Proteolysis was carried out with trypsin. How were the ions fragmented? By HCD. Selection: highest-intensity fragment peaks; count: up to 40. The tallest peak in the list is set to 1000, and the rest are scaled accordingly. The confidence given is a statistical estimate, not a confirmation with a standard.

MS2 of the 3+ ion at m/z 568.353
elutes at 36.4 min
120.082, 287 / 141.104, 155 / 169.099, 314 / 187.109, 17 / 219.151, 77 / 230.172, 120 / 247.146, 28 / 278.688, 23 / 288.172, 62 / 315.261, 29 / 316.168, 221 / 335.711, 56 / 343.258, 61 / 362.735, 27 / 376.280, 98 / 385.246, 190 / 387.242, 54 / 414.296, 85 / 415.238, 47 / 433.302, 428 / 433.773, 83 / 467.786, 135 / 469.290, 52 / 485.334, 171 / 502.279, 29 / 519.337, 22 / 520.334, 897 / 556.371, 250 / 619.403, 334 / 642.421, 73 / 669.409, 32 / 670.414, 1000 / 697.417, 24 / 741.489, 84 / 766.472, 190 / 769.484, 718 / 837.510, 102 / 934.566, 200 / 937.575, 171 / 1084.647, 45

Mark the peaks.
376.280 (y1), 433.302 (y2), 520.334 (y3), 619.403 (y4), 766.472 (y5), 837.510 (y6), 934.566 (y7), 467.786 (y7^2), 343.258 (b1), 414.296 (b2), 485.334 (b3), 556.371 (b4), 670.414 (b5), 769.484 (b6), 937.575 (b8), 1084.647 (b9), 315.261 (a1), 642.421 (a5), 741.489 (a6), 141.104 (int(PA-CO)), 169.099 (int(PA)), 187.109 (int(VS)), 219.151 (int(FV-CO)), 247.146 (int(FV)), 316.168 (int(PAF)), 415.238 (int(VPAF)), 120.082 (Imm-F), 230.172 (cleaved tag)

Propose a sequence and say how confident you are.
[+229.1629]-IAAANVPAFVSGK[+229.1629], probability 99%

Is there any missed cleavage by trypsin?
Zero.